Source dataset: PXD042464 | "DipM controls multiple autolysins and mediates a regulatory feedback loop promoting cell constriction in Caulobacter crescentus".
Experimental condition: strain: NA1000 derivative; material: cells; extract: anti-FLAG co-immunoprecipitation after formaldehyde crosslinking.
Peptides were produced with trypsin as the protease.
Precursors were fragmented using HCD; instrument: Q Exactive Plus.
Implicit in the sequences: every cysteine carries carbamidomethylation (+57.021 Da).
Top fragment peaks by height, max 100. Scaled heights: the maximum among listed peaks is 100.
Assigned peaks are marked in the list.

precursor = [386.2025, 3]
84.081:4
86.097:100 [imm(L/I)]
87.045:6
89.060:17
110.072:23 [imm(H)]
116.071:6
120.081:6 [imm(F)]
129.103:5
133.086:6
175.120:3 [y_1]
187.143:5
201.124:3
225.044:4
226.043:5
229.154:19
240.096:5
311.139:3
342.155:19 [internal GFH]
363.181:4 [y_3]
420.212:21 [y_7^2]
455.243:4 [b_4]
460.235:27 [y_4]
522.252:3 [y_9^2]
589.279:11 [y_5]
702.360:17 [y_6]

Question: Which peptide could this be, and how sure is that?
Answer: LGFHLEPGMR (99%)

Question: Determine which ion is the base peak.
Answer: m/z 86.097 = imm(L/I); the immonium ion of leucine or isoleucine.

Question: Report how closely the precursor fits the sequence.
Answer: From the calculated m/z, 386.2026, an error of -0.2 ppm follows.

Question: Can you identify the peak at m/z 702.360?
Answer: The peak at m/z 702.360 is the ion y_6, which here means the last 6 residues (LEPGMR), charge 1+.

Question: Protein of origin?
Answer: Probable nicotinate-nucleotide adenylyltransferase (nadD, A0A0H3CBV3), residues 21 to 30.